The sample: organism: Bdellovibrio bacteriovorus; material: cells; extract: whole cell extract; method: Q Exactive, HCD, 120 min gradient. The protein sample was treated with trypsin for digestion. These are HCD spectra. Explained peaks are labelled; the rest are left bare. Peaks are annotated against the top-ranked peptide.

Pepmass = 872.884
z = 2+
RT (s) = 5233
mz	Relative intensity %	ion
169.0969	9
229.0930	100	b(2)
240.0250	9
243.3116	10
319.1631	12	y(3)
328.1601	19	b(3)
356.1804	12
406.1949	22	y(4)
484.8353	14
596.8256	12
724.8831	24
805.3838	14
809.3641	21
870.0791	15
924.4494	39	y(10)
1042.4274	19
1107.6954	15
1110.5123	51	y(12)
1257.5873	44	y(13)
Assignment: NNVC[+57.0215]FGEGGAGLYSDGK
Confidence: 0.90
Theoretical neutral mass: 1743.7522 Da; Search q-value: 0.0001; Observed mass: 1743.753 Da